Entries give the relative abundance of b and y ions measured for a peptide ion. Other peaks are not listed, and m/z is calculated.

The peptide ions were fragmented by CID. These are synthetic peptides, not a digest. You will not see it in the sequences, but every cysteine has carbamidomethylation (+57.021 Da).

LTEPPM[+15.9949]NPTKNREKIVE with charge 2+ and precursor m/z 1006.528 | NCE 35
* 773.452 = 25 "y6"
* 786.414 = 25 "y13²⁺"
* 826.925 = 89 "b14²⁺"
* 834.941 = 999 "y14²⁺"
* 883.467 = 76 "b15²⁺"
* 887.495 = 38 "y7"
* 899.462 = 38 "y15²⁺"
* 933.001 = 253 "b16²⁺"
* 949.986 = 25 "y16²⁺"
* 997.466 = 38 "b9"
* 1213.690 = 76 "y10"
* 1327.733 = 25 "y11"

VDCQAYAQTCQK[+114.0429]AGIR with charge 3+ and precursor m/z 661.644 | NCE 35
* 215.103 = 73 "b2"
* 288.203 = 36 "y2"
* 329.703 = 18 "y5²⁺"
* 345.224 = 109 "y3"
* 375.133 = 164 "b3"
* 393.733 = 36 "y6²⁺"
* 416.262 = 145 "y4"
* 473.748 = 109 "y7²⁺"
* 503.192 = 91 "b4"
* 524.272 = 236 "y8²⁺"
* 574.229 = 145 "b5"
* 588.301 = 200 "y9²⁺"
* 623.820 = 382 "y10²⁺"
* 705.351 = 981 "y11²⁺"
* 737.292 = 127 "b6"
* 740.870 = 999 "y12²⁺"
* 784.335 = 36 "b12²⁺"
* 786.458 = 91 "y6"
* 804.899 = 472 "y13²⁺"
* 808.329 = 55 "b7"
* 819.854 = 18 "b13²⁺"
* 884.914 = 382 "y14²⁺"
* 904.906 = 36 "b15²⁺"
* 936.388 = 73 "b8"
* 942.428 = 454 "y15²⁺"
* 946.489 = 55 "y7"
* 1047.536 = 18 "y8"

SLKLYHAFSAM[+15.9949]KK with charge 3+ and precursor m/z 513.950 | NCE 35
* 147.113 = 20 "y1"
* 201.123 = 80 "b2"
* 221.655 = 10 "b4²⁺"
* 247.144 = 20 "y4²⁺"
* 275.208 = 50 "y2"
* 329.218 = 20 "b3"
* 364.194 = 30 "y6²⁺"
* 371.716 = 290 "b6²⁺"
* 399.713 = 180 "y7²⁺"
* 407.235 = 170 "b7²⁺"
* 422.243 = 30 "y3"
* 442.302 = 110 "b4"
* 468.242 = 100 "y8²⁺"
* 480.769 = 120 "b8²⁺"
* 493.280 = 899 "y4"
* 524.285 = 40 "b9²⁺"
* 549.774 = 120 "y9²⁺"
* 559.803 = 40 "b10²⁺"
* 580.312 = 200 "y5"
* 605.366 = 100 "b5"
* 606.316 = 270 "y10²⁺"
* 633.321 = 60 "b11²⁺"
* 670.363 = 999 "y11²⁺"
* 697.368 = 280 "b12²⁺"
* 726.905 = 10 "y12²⁺"
* 727.381 = 300 "y6"
* 742.425 = 140 "b6"
* 798.418 = 150 "y7"
* 813.462 = 30 "b7"
* 935.477 = 10 "y8"
* 960.530 = 20 "b8"

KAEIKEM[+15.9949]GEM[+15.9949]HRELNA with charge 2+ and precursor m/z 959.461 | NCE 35
* 442.266 = 118 "b4"
* 570.361 = 118 "b5"
* 602.326 = 59 "y5"
* 736.853 = 118 "b12²⁺"
* 739.385 = 176 "y6"
* 795.374 = 59 "y13²⁺"
* 801.374 = 118 "b13²⁺"
* 846.439 = 59 "b7"
* 857.916 = 235 "b14²⁺"
* 859.895 = 59 "y14²⁺"
* 886.420 = 235 "y7"
* 895.414 = 999 "y15²⁺"
* 914.938 = 881 "b15²⁺"
* 1072.484 = 59 "y9"
* 1219.519 = 59 "y10"
* 1348.562 = 118 "y11"

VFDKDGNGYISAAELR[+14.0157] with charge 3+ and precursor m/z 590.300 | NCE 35
* 189.135 = 20 "y1"
* 247.144 = 30 "b2"
* 302.219 = 80 "y2"
* 330.687 = 70 "y6²⁺"
* 331.661 = 20 "b6²⁺"
* 362.171 = 20 "b3"
* 387.229 = 160 "y7²⁺"
* 417.193 = 10 "b8²⁺"
* 431.261 = 160 "y3"
* 468.761 = 20 "y8²⁺"
* 490.266 = 140 "b4"
* 497.272 = 30 "y9²⁺"
* 498.725 = 270 "b9²⁺"
* 502.298 = 460 "y4"
* 554.293 = 40 "y10²⁺"
* 555.267 = 549 "b10²⁺"
* 573.336 = 300 "y5"
* 582.804 = 20 "y11²⁺"
* 598.783 = 20 "b11²⁺"
* 605.293 = 30 "b5"
* 634.301 = 190 "b12²⁺"
* 640.318 = 10 "y12²⁺"
* 660.367 = 999 "y6"
* 662.314 = 30 "b6"
* 669.820 = 110 "b13²⁺"
* 704.365 = 20 "y13²⁺"
* 734.341 = 110 "b14²⁺"
* 761.878 = 200 "y14²⁺"
* 773.452 = 240 "y7"
* 776.357 = 30 "b7"
* 790.883 = 60 "b15²⁺"
* 833.379 = 50 "b8"
* 835.413 = 40 "y15²⁺"
* 996.442 = 250 "b9"
* 1109.526 = 60 "b10"

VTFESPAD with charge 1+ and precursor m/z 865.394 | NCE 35
* 302.135 = 340 "y3"
* 389.167 = 310 "y4"
* 477.234 = 50 "b4"
* 518.209 = 170 "y5"
* 564.266 = 769 "b5"
* 661.319 = 240 "b6"
* 665.278 = 320 "y6"
* 732.356 = 999 "b7"
* 766.325 = 50 "y7"

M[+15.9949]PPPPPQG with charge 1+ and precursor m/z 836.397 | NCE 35
* 301.151 = 30 "y3"
* 398.203 = 170 "y4"
* 495.256 = 50 "y5"
* 592.309 = 999 "y6"
* 689.362 = 10 "y7"
* 761.365 = 20 "b7"

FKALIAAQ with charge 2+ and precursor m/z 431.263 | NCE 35
* 147.076 = 460 "y1"
* 218.114 = 240 "y2"
* 276.171 = 260 "b2"
* 289.151 = 549 "y3"
* 347.208 = 30 "b3"
* 357.729 = 20 "y7²⁺"
* 358.229 = 80 "b7²⁺"
* 402.235 = 569 "y4"
* 460.292 = 480 "b4"
* 515.319 = 40 "y5"
* 573.376 = 999 "b5"
* 586.356 = 270 "y6"
* 644.413 = 370 "b6"
* 714.451 = 30 "y7"
* 715.450 = 719 "b7"